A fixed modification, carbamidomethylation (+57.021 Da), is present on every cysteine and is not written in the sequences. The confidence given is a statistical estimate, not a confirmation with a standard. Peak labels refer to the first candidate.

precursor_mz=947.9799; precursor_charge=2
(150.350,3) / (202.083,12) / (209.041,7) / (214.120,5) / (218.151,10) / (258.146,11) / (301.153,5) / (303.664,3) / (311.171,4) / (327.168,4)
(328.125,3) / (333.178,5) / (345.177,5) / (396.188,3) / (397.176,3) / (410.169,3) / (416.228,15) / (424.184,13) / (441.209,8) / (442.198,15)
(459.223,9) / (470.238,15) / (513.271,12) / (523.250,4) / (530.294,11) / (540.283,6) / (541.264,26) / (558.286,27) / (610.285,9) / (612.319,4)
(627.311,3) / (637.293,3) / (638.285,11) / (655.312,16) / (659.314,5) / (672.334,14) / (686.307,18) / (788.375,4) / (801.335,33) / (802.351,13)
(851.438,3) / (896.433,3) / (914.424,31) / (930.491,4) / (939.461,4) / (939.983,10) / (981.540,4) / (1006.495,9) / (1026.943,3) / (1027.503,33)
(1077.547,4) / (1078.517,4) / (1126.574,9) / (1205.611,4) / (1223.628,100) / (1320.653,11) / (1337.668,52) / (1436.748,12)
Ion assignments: int(SN) (202.083), int(NV) (214.120), y_2 (218.151), b_3 (258.146), int(SNV) (301.153), int(VNP) (311.171), b_4-H2O (327.168), y_3 (333.178), b_4 (345.177), b_5-H2O (441.209), b_5-NH3 (442.198), b_5 (459.223), y_4 (470.238), a_6 (530.294), b_6-H2O (540.283), b_6-NH3 (541.264), b_6 (558.286), y_11^2 (612.319), b_7-NH3 (655.312), b_7 (672.334), y_6 (686.307), y_7 (801.335), b_9-NH3 (851.438), y_8 (914.424), prec-NH3^2 (939.461), b_10 (981.540), y_9 (1027.503), y_10 (1126.574), y_11-H2O (1205.611), y_11 (1223.628), y_12-NH3 (1320.653), y_12 (1337.668), y_13 (1436.748)
Best match: SGLSNVNPVLIDSEHDAK
Match probability: 99%
Close rivals: n/a
Molecular formula: C80H131N23O30
Cleavages seen: 13 of 17
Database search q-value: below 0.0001
Precursor neutral mass: 1893.945 Da
Residues whose order the peaks leave open: S1-L3, S13-E14, A17-K18

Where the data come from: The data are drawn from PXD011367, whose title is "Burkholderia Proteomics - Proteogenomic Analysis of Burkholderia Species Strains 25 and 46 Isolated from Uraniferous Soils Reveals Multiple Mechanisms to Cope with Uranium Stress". The material is from Burkholderia sp. H5.7(2011). Sample conditions: strain: SRS-46; genome: SAMN08567954; material: cells; treatment: uranyl nitrate; dose: 1000 µM uranium; time: 1 day; medium: 4 M medium with 0.04% yeast extract. The sample was digested using trypsin. The experiment used Q Exactive as its mass spectrometer.